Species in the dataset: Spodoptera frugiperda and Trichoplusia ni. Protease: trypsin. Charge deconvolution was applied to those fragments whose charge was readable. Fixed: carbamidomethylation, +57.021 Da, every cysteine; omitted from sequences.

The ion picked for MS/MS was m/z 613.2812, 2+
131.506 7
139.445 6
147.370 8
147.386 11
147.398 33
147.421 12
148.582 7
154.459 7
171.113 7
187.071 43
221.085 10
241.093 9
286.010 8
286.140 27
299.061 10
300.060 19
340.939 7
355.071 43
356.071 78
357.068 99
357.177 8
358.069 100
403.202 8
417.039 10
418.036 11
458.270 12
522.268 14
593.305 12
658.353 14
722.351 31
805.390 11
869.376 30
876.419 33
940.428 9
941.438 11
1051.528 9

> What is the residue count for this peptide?
A total of 11 residues.

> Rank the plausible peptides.
1. GEVAM(+15.99)EASIM(+15.99)R [very strong]

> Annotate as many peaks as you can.
b2 187.071
b3 286.140
b4 357.177
y4-CH4SO 458.270
y4 522.268
y5 593.305
y6-CH4SO 658.353
y6 722.351
y7-CH4SO 805.390
y7 869.376
y8-CH4SO 876.419
y8 940.428

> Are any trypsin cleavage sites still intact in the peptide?
Zero.

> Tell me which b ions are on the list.
b2, b3 and b4.

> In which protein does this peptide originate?
Probable isoaspartyl peptidase/L-asparaginase GA20639 isoform X1 (LOC113491893, A0A7E5V9E1, Trichoplusia ni), residues 155 to 165.

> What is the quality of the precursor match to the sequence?
The m/z calculates to 613.2812, so the error is 0.0 ppm.